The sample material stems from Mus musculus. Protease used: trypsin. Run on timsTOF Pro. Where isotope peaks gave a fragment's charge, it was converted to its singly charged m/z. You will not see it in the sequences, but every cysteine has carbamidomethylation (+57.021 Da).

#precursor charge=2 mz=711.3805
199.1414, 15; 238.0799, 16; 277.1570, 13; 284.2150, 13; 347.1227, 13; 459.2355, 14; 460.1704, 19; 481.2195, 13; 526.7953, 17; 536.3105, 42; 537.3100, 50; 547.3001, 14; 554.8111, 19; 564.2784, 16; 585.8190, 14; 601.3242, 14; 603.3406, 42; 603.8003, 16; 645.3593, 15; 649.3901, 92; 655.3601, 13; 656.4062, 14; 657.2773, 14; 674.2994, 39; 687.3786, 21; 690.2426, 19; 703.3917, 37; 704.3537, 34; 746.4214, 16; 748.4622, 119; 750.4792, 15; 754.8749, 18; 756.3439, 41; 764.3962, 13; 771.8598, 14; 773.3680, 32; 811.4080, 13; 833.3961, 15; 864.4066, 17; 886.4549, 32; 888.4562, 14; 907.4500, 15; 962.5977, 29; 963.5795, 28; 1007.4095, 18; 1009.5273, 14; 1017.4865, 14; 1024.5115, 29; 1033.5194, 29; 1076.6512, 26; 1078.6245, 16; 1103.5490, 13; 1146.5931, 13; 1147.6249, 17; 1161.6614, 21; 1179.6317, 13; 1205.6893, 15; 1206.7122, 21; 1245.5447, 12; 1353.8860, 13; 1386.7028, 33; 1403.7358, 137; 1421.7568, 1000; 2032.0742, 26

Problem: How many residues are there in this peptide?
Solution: The peptide is 11 residues long.

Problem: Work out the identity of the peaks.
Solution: y4 = 536.3105, y5 = 649.3901, y6 = 748.4622, y7 = 962.5977, y8 = 1076.6512, y9 = 1205.6893, y9++ = 603.3406, b4 = 460.1704, b5 = 674.2994, b6 = 773.3680, b7 = 886.4549, b8 = 1033.5194, b9 = 1146.5931, y10-NH3++ = 645.3593, b5-NH3 = 657.2773, b6-NH3 = 756.3439, p = 1421.7568

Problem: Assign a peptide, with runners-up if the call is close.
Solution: DTENK[hydroxyisobutyryl]VLFLEK - 90%

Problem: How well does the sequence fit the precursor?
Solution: The deviation from the calculated m/z of 711.3798 is +1.0 ppm.

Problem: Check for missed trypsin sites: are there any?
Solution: Missed sites: 0.

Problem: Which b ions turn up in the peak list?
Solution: b4, b5, b6, b7, b8 and b9.